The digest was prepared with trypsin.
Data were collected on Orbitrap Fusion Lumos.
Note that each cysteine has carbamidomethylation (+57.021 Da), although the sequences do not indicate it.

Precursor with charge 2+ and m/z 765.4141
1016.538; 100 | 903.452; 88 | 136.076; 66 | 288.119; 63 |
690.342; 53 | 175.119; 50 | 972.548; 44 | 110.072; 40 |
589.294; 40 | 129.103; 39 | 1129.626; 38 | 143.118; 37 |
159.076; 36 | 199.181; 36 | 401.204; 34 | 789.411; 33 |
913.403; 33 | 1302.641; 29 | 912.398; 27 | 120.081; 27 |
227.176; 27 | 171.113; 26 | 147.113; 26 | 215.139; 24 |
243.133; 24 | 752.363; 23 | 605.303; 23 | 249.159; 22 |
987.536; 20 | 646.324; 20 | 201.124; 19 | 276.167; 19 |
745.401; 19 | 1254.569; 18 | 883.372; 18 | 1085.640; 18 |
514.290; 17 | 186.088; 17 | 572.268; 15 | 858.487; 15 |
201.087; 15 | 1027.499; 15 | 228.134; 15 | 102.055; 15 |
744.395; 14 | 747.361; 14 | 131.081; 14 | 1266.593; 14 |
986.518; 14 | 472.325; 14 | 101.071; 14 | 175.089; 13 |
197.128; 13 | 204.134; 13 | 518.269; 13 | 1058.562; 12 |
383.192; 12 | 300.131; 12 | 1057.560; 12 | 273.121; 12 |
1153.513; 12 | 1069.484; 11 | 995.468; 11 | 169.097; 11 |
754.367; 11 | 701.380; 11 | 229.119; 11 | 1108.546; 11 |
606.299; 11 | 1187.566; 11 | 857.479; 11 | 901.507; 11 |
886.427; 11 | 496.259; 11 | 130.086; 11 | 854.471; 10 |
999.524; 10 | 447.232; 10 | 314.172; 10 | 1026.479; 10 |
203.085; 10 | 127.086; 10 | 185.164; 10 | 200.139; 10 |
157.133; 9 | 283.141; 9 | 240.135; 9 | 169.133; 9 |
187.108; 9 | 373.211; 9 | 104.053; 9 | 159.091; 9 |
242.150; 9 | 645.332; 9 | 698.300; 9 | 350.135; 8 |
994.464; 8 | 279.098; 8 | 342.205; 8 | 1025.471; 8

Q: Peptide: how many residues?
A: 14 residues long.

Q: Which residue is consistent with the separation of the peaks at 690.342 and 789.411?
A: Observed 99.069, residue mass 99.068, matched to valine (V).

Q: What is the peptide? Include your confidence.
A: SAELLLNVTPSETR
How sure: 99%

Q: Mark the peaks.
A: 175.119: y1 +R, 276.167: y2 +T, 589.294: y5 +PSE, 690.342: y6 +T, 789.411: y7 +V, 903.452: y8 +N, 1016.538: y9 +L, 1129.626: y10 +L, 159.076: b2 +SA, 288.119: b3 +E, 401.204: b4 +L, 514.290: b5 +L, 572.268: y5-NH3, 886.427: y8-NH3, 383.192: b4-H2O, 131.081: a2, 373.211: a4, 314.172: internal AEL, 102.055: immonium E

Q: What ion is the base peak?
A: The peak at m/z 1016.538 comes from y9, that is, the last 9 residues (LNVTPSETR), charge 1+.

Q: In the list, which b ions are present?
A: b2, b3, b4 and b5.